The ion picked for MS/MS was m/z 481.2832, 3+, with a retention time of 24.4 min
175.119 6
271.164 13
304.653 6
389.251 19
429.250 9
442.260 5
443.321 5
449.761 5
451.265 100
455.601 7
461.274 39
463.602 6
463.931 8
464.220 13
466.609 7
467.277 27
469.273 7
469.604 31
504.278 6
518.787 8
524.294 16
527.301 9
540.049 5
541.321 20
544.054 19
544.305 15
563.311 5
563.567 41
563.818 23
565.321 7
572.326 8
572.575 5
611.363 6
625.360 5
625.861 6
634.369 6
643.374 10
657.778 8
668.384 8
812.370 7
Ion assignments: y1 +R (175.119); y3 +IT (389.251); y4 +D (504.278); y8++ (451.265); y10++ +LD (565.321); y11++ +R (643.374); y11+++ (429.250); b4 (541.321); b4++ (271.164); b9++ (527.301); b11++ +IT (634.369); y8-H2O++ (442.260); b4-NH3 (524.294); b8-NH3++ (461.274); b9-NH3++ (518.787); b11-H2O++ (625.360); b11-H2O++ M+1 (625.861)
Best candidate: RRLDIAGRDITR
Estimated confidence: very strong
Mods: none
Theoretical neutral mass: 1440.8273 Da
Precursor mass error: +0.3 ppm
Matched intensity: 51%
Bond coverage: 6 of 11
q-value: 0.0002
Protein: Actin-related protein 2 (ACTR2, P61160)
Protein positions: 180-191
Order not shown by the fragments: L3-D4, I5-R8, I10-T11

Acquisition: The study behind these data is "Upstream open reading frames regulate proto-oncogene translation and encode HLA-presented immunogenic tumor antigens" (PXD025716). The specimen is from Homo sapiens. HLA class I immunoaffinity purification with pan-HLA antibody W6/32 from CD34-enriched progenitor cells; peptides separated on 25 cm PepMap nano-LC column, 90 min gradient, Orbitrap Fusion Lumos, data-dependent top-speed CID, m/z 400–650. Conditions of this sample: material: CD34-enriched hematopoietic progenitor cells from mobilized blood; clinical group: benign (no hematological malignancy); extract: HLA class I peptides (W6/32 immunoaffinity); method: nano-LC-MS/MS, Orbitrap Fusion Lumos, CID, positive. Digestion: none; peptides measured without protease treatment. Fragmentation mode: CID.